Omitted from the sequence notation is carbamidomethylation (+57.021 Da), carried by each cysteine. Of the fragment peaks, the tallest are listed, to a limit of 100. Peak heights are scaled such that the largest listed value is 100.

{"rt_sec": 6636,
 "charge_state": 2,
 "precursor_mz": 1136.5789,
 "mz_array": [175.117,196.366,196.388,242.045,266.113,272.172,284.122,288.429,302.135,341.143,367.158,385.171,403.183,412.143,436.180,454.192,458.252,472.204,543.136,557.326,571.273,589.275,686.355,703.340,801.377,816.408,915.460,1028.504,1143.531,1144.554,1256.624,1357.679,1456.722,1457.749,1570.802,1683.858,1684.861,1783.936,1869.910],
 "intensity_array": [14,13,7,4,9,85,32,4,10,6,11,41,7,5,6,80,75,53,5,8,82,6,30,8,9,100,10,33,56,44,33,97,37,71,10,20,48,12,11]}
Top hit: (ac)-ASTTSVNLVTLDNLDEVWPR, very high
Modifications: acetylation on the N-terminus; Precursor error: +2.2 ppm; Cleavages seen: 14 of 19; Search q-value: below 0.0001; Protein: Ppx/GppA phosphatase domain-containing protein (SMACR_04922, A0A8S8ZJN6); Protein's organism: Sordaria macrospora; Observed mass: 2271.143 Da
Peak annotations: b8 (816.41) | y11 (1357.68) | y2 (272.17) | b6-H2O (571.27) | y3 (458.25) | y9 (1143.53) | b5-H2O (472.20) | b4-H2O (385.17) | y12 (1456.72) | y10 (1256.62) | y8 (1028.50) | b3-H2O (284.12) | y5 (686.36) | y14 (1683.86) | y1 (175.12) | b3 (302.14) | y6 (801.38) | y4 (557.33) | b4 (403.18) | b6 (589.28)

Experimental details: The sample is from Sordaria macrospora. The sample: strain: R19027 (wild type); genotype: wild type; genome: PRJNA391581; material: mycelium; time: 7 days; medium: BMM liquid medium; method: trypsin digestion, pH 8. Digestion was done with trypsin.